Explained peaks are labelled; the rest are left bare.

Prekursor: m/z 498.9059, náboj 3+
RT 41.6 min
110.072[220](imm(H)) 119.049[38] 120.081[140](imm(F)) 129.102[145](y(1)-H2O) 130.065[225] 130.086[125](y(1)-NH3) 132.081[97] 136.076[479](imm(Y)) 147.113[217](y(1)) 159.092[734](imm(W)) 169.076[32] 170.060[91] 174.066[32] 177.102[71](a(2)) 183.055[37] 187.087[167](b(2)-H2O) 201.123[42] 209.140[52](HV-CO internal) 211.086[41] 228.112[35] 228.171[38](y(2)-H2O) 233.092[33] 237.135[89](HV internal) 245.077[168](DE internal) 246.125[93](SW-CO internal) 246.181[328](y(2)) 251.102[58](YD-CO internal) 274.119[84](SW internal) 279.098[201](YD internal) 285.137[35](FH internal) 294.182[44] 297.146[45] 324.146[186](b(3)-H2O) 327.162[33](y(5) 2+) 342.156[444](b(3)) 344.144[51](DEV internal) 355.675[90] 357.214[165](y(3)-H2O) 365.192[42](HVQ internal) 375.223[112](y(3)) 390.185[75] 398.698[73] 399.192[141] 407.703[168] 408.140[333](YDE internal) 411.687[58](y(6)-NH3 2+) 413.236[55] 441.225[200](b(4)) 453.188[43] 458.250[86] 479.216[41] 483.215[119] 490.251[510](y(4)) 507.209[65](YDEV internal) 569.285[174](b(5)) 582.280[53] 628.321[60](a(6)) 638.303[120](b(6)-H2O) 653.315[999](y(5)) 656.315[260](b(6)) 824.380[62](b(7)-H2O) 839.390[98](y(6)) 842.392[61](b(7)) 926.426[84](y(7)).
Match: GFHVQSWYDEVK - 99%
Chemical formula: C70H95N17O20
Precursor mass error: +1.3 ppm
Explained intensity: 81%
Backbone bonds with an ion: 9 of 11
Source protein: Cysteine-rich secretory protein LCCL domain-containing 2 (CRISPLD2, Q9H0B8)
Protein positions: 125-136
Protein's organism: Homo sapiens
Observed mass: 1493.696 Da

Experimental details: Sample origin: Homo sapiens. Fragmentation used: HCD.